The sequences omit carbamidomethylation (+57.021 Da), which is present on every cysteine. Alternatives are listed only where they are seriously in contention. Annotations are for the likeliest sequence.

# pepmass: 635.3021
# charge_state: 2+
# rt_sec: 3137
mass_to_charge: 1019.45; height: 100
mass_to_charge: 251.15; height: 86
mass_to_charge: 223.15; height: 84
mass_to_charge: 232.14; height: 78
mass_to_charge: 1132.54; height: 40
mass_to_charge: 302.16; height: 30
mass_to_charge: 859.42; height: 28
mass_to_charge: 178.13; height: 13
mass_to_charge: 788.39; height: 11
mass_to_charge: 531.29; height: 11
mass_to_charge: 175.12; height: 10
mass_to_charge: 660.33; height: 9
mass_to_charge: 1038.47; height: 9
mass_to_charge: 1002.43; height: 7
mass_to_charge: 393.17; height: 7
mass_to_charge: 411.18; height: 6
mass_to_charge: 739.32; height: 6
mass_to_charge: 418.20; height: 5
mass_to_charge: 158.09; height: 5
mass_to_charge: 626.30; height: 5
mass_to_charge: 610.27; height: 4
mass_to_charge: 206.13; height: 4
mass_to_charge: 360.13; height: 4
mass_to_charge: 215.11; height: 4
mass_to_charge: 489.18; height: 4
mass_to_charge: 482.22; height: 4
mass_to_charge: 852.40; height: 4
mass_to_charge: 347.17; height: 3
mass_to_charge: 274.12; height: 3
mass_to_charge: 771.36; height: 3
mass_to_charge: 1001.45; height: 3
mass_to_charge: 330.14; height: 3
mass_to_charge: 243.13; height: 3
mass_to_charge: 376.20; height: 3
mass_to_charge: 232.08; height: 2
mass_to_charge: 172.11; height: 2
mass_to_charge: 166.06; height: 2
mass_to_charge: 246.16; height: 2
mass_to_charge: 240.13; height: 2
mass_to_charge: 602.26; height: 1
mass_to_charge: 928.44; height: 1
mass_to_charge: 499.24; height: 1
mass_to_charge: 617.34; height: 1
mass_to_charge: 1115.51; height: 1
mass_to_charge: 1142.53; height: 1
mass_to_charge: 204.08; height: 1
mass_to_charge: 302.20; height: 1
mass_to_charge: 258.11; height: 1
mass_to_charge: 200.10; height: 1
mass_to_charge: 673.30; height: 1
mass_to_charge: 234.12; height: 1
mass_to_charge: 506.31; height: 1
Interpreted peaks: 175.12 y1 +R, 232.14 y2 +G, 347.17 y3 +D, 418.20 y4 +A, 531.29 y5 +L, 660.33 y6 +E, 788.39 y7 +Q, 859.42 y8 +A, 1019.45 y9 +C, 1132.54 y10 +L, 251.15 b2 +HL, 411.18 b3 +C, 482.22 b4 +A, 610.27 b5 +Q, 739.32 b6 +E, 852.40 b7 +L, 1038.47 b9 +AD, 158.09 y1-NH3, 215.11 y2-NH3, 330.14 y3-NH3, 771.36 y7-NH3, 1001.45 y9-H2O, 1002.43 y9-NH3, 1115.51 y10-NH3, 393.17 b3-H2O, 223.15 a2, 626.30 parent-H2O++, 172.11 internal-AQ-CO, 200.10 internal-AQ, 204.08 internal-CA-CO, 232.08 internal-CA, 243.13 internal-EL, 258.11 internal-QE, 274.12 internal-LC, 360.13 internal-CAQ, 489.18 internal-CAQE
Sequence: HLCAQELADGR, almost certain, 99%
Molecular formula: C51H84N18O18S | Calculated monoisotopic mass: 1268.5932 Da | Error: -2.8 ppm | Cleavages seen: 10 of 10 | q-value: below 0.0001 | Species: Ruegeria pomeroyi | Observed mass: 1268.590 Da

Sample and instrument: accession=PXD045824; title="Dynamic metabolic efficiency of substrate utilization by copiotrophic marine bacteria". Species listed for the study: Alteromonas macleodii and Ruegeria pomeroyi DSS-3. The sample: strain: DSS-3; material: cells; medium: acetate. Proteins were digested with trypsin. Instrument for these spectra: Orbitrap Fusion.